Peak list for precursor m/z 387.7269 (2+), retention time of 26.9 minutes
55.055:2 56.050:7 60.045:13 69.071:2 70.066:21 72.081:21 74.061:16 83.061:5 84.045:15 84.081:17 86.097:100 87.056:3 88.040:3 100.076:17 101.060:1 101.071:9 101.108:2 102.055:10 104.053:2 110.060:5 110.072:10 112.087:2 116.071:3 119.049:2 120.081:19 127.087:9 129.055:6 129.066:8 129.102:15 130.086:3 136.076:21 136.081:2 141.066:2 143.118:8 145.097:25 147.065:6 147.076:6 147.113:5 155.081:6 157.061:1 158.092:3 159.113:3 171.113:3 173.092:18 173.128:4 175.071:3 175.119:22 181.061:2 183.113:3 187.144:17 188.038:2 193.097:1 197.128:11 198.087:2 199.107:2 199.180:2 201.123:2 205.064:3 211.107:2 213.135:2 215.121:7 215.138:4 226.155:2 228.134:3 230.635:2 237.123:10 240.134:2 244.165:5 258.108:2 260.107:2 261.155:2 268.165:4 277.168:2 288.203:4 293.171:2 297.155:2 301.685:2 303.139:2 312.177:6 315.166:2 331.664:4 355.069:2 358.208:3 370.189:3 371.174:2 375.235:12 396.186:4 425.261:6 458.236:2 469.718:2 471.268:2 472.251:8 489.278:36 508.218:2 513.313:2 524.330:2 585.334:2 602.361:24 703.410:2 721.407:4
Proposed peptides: {"ATLNSLR": "confident"}
Chemical formula: C32H59N11O11; Precursor error: -0.4 ppm; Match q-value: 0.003; Protein match: Large ribosomal subunit protein eL28 (rpl28, A0A8P4GD57)
Assigned peaks:
imm. S 60.045
imm. T 74.061
imm. L/I 86.097
imm. N 87.056
imm. R-NH3 112.087
a2 145.097
b2-H2O 155.081
y1-NH3 158.092
b2 173.092
y1 175.119
b3-H2O 268.165
y2 288.203
y5-NH3++ 293.171
internal LNS-H2O 297.155
y5++ 301.685
internal LNS 315.166
y3-NH3 358.208
y3 375.235
y4-H2O 471.268
y4-NH3 472.251
y4 489.278
y5-NH3 585.334
y5 602.361
y6 703.410

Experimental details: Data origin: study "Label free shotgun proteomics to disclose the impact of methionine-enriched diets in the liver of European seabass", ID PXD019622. Sampled organism(s): Dicentrarchus labrax. Experimental condition: material: liver; time: 85 days of feeding. Cleaved with trypsin. Analysis was carried out on Q Exactive.